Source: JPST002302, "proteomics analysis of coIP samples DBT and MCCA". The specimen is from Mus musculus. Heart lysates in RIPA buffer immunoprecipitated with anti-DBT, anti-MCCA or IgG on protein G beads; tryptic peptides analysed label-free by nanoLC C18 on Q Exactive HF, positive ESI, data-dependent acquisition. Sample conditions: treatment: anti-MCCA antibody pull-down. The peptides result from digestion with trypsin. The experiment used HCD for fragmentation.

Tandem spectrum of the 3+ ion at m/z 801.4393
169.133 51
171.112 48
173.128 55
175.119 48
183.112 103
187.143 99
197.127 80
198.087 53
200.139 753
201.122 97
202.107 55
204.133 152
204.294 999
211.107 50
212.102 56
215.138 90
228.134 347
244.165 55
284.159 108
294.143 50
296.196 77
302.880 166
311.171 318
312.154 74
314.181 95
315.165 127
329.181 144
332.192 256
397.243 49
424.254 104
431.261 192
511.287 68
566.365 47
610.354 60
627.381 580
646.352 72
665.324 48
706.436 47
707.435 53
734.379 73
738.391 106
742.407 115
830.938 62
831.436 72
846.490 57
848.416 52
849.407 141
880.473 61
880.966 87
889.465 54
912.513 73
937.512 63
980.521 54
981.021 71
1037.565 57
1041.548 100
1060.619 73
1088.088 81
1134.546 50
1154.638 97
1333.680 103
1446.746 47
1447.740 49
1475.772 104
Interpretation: NITLSLVAN[Deamidated]PSHLEAVDPVVQGK
Conf.: 70%
Other possibilities: NITLSLVANPSHLEAVDPVVQGK via the M+1 peak (20%)
Protein match: 2-oxoglutarate dehydrogenase-like, mitochondrial (Ogdhl, E9Q7L0)
Matched peaks under the best match: 204.133 (y2) | 332.192 (y3) | 431.261 (y4) | 627.381 (y6) | 742.407 (y7) | 912.513 (y9) | 1041.548 (y10) | 1154.638 (y11) | 646.352 (y12 2+) | 1475.772 (y14) | 738.391 (y14 2+) | 831.436 (y16 2+) | 880.966 (y17 2+) | 937.512 (y18 2+) | 981.021 (y19 2+) | 1037.565 (y20 2+) | 1088.088 (y21 2+) | 228.134 (b2) | 329.181 (b3) | 830.938 (b16 2+) | 314.181 (y3-H2O) | 315.165 (y3-NH3) | 610.354 (y6-NH3) | 211.107 (b2-NH3) | 311.171 (b3-H2O) | 312.154 (b3-NH3) | 424.254 (b4-H2O) | 511.287 (b5-H2O) | 200.139 (a2) | 169.133 (int. PV-CO) | 171.112 (int. VA) | 173.128 (int. LS-CO) | 183.112 (int. LS-H2O) | 187.143 (int. IT-CO) | 197.127 (int. PV) | 201.122 (int. LS) | 215.138 (int. IT) | 296.196 (int. PVV)